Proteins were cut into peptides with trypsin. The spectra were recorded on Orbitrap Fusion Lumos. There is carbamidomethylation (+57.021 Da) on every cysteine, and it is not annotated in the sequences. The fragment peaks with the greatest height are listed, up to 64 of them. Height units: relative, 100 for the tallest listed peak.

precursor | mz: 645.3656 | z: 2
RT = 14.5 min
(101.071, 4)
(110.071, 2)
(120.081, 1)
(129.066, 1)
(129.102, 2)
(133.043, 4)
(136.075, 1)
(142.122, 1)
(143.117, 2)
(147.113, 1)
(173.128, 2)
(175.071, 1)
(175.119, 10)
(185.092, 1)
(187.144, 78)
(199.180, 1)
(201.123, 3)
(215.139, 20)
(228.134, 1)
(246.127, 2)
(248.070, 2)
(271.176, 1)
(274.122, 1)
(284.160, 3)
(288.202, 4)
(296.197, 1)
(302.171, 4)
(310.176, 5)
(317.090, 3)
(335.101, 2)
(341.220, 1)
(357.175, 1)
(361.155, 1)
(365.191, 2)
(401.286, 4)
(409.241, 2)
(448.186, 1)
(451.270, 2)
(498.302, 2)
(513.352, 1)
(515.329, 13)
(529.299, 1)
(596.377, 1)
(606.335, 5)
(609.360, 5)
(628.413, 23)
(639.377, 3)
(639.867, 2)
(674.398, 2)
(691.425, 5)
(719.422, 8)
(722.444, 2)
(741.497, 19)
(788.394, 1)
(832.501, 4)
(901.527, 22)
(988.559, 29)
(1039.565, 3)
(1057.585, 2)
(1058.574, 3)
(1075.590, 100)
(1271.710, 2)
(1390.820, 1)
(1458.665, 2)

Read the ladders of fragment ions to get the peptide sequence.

Precursor m/z 645.3656 at 2+ works out to 1288.717 Da neutral mass.

y ions: C-terminus first, starting mass water plus a proton (19.018):
y1 175.119: +156.101 = R
y2 288.202: +113.083 = L/I
y3 401.286: +113.084 = L/I
y4 515.329: +114.043 = N
y5 628.413: +113.084 = L/I
y6 741.497: +113.084 = L/I
y7 901.527: +160.030 = C(+57.02)
y8 988.559: +87.032 = S
y9 1075.590: +87.031 = S
Subtracting the last y ion from MH+: 214.13 = a gap that may be L/I + T (this step gives no order)

Take a proton (1.007) as the start and read the b series from the N-terminus:
b2 215.139: +214.132 = a gap that may be L/I + T (this step gives no order)
b3 302.171: +87.032 = S

From these steps alone: [gap 214.132]SSCLLNLLR. Any L could be I.

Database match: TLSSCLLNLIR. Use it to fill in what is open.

214.132: TL, 214.132 by calculation
The peptide's calculated mass is 1288.717 Da.

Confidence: near certain
Peaks accounted for: 1075.590: y9, 187.144: a2, 988.559: y8, 628.413: y5, 901.527: y7, 215.139: b2, 741.497: y6, 515.329: y4, 175.119: y1, 133.043: imm. C(cam), 401.286: y3, 288.202: y2, 302.171: b3, 201.123: int LS, 317.090: int SSC-H2O, 284.160: b3-H2O, 1057.585: y9-H2O, 335.101: int SSC, 498.302: y4-NH3, 246.127: int CL-CO, 451.270: y7^2, 173.128: int LS-CO, 248.070: int SC, 361.155: int SCL, 274.122: int CL, 341.220: int LLN, 529.299: y9-H2O^2, 228.134: int LN, 448.186: int LSSC, 175.071: int SS, 271.176: y2-NH3